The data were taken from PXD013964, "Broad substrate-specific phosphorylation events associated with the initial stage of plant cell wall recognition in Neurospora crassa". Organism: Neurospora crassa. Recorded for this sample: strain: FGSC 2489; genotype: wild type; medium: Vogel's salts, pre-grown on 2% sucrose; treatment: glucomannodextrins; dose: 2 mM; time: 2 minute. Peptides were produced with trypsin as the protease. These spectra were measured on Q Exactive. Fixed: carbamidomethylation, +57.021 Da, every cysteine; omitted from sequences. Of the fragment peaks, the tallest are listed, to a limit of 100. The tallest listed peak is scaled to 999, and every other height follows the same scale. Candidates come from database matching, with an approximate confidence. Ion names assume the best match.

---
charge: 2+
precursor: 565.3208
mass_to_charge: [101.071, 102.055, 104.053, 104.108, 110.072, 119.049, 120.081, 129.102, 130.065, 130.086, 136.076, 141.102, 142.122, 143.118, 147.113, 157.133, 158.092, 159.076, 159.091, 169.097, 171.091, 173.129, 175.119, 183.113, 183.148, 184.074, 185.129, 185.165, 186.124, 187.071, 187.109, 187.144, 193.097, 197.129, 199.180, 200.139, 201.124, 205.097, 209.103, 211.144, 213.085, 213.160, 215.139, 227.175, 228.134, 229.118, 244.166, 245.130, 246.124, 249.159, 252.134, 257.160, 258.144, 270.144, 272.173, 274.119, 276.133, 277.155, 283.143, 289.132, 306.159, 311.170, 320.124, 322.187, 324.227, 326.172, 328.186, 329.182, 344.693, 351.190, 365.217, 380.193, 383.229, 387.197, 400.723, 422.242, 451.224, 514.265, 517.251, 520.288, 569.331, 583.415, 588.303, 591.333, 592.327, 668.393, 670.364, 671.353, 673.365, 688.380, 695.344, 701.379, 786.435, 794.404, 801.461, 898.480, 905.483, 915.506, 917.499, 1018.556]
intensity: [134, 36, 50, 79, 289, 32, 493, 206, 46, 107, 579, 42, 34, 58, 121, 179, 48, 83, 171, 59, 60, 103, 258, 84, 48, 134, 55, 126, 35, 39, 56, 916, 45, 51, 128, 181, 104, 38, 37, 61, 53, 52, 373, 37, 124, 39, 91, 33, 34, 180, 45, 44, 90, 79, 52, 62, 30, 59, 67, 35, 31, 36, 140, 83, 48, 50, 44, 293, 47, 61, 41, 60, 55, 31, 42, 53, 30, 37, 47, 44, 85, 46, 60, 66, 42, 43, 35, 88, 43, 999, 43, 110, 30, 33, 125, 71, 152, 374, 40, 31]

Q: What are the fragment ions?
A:
y1	175.119
y2	306.159
y4	520.288
y5	591.333
y6	688.380
y6 2+	344.693
y7	801.461
y8	915.506
b2	215.139
b3	329.182
y1-NH3	158.092
y2-NH3	289.132
y6-H2O	670.364
y6-NH3	671.353
y8-NH3	898.480
b2-H2O	197.129
b3-H2O	311.170
a2	187.144
int(PAT-H2O)	252.134
int(PAT)	270.144
int(LPAT)	383.229
int(PATLM)	514.265
immonium M	104.053

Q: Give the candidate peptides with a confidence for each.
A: TLNLPATLMR (0.99)

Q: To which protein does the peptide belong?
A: IMP-specific 5'-nucleotidase 1 (isn-1, Q7SDZ1), residues 287 to 296.